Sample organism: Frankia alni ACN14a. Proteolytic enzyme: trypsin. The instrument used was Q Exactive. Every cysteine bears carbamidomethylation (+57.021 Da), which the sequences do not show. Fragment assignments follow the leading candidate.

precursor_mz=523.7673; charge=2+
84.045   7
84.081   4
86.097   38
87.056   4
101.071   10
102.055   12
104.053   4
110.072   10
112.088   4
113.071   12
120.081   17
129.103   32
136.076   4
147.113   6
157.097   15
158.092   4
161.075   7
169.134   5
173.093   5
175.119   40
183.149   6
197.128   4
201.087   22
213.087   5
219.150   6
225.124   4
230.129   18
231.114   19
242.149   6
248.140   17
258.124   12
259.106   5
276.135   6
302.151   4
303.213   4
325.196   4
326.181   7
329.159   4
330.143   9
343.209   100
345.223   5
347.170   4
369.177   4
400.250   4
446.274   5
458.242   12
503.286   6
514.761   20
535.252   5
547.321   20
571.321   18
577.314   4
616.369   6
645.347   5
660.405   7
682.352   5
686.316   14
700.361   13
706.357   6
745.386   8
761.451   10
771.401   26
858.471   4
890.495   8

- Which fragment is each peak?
    175.119 y(1)
  343.209 y(3)
  571.321 y(5)
  700.361 y(6)
  771.401 y(7)
  276.135 b(2)
  347.170 b(3)
  158.092 y(1)-NH3
  325.196 y(3)-H2O
  326.181 y(3)-NH3
  682.352 y(6)-H2O
  258.124 b(2)-H2O
  259.106 b(2)-NH3
  329.159 b(3)-H2O
  330.143 b(3)-NH3
  686.316 b(6)-H2O
  101.071 a(1)
  248.140 a(2)
  514.761 parent-H2O++
  173.093 int AE-CO
  201.087 int AE
  213.087 int DP
  84.045 imm(E-H2O)
  86.097 imm(L/I)
  102.055 imm(E)
  112.088 imm(R-NH3)
  120.081 imm(F)

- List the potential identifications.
  QFAELDPAR, firm, 99%

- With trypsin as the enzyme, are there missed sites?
  The peptide contains none.